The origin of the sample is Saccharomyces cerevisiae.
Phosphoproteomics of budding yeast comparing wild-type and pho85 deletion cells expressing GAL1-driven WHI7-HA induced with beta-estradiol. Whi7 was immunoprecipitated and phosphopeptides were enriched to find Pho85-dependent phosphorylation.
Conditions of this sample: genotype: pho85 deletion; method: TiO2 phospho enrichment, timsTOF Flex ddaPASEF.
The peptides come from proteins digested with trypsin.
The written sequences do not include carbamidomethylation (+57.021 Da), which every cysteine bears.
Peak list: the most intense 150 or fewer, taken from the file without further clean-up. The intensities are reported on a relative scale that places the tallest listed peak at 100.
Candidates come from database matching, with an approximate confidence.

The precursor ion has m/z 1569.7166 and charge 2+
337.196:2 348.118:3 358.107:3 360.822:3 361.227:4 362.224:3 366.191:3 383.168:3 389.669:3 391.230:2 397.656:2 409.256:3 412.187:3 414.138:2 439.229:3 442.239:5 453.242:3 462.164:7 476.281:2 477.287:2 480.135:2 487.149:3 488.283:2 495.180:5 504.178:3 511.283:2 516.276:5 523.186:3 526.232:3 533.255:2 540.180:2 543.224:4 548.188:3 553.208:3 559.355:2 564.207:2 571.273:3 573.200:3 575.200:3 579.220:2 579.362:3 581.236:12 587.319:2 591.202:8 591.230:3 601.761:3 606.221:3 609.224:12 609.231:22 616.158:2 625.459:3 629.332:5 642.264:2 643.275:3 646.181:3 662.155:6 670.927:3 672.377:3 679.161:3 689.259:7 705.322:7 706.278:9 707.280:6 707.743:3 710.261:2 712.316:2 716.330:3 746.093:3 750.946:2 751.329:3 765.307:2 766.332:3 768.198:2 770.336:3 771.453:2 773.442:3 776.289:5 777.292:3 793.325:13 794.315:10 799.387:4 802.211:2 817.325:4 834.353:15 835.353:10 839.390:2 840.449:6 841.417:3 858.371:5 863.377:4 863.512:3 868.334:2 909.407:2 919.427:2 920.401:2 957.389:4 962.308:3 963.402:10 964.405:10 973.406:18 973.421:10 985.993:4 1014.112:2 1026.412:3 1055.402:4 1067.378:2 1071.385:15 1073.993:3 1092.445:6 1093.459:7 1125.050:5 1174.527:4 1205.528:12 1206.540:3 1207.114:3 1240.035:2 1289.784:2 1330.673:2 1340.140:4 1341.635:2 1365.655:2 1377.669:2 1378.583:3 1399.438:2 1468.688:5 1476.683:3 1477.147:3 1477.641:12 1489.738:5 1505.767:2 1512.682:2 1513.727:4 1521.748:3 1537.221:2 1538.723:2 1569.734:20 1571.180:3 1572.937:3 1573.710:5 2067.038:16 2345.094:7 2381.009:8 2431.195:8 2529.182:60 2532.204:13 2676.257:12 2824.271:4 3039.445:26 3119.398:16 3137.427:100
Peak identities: 705.322 y6, 834.353 y7, 963.402 y8, 1092.445 y9, 1205.528 y10, 1476.683 y13, 1573.710 y14, 2067.038 y19, 2345.094 y21, 2529.182 y23, 2676.257 y24, 462.164 b4, 609.231 b5, 706.278 b6, 793.325 b7, 1071.385 b9, 1378.583 b12, 1477.641 b13, 817.325 y7-NH3, 2431.195 y23-H3PO4, 591.230 b5-H2O, 689.259 b6-NH3, 776.289 b7-NH3, 973.406 b9-H3PO4, 581.236 a5, 707.280 b6+i, 777.292 b7-NH3+i, 835.353 y7+i, 964.405 y8+i, 1206.540 y10+i
Interpretation: NAEM(+15.99)FPSPT(+79.97)PPLVSPTAVIEEENDDSVR via the M+1 peak
Confidence in the match: near certain, 98%
Elemental formula: C131H206N33O52PS
Matched intensity: 37%
Bond coverage: 14 of 27
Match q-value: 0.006
Observed mass: 3137.419 Da (M+1 peak)